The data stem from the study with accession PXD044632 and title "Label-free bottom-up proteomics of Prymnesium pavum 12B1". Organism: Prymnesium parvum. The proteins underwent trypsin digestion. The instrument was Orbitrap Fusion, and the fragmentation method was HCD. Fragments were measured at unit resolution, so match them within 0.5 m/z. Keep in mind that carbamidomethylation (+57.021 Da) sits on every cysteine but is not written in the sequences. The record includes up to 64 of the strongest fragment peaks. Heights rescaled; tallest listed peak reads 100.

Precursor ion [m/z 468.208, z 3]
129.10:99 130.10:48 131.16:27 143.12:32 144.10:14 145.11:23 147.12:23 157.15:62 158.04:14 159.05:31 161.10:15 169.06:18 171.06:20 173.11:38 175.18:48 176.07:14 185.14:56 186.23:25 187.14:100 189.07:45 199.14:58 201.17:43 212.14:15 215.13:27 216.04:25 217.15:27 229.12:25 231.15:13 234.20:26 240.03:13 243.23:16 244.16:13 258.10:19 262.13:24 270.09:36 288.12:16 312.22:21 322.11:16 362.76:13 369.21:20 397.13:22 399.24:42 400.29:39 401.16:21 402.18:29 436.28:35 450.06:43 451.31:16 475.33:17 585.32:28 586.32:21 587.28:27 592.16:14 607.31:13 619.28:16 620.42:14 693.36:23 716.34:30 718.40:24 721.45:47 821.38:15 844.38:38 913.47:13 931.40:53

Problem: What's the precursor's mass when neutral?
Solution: From (m/z − 1.00728) × 3 we get 1401.602 Da.

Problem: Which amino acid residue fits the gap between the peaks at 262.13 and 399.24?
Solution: The distance between the peaks is 137.11, which fits the residue mass of histidine (H), 137.06.

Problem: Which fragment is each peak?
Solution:
175.18	y1 +R
262.13	y2 +S
399.24	y3 +H
716.34	y6 +SDD
844.38	y8 +GA
931.40	y9 +S
185.14	b2 +LA
436.28	b10-H2O²⁺
157.15	a2 or y1-H2O

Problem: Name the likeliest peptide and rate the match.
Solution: LADTASGASDDHSR (0.99)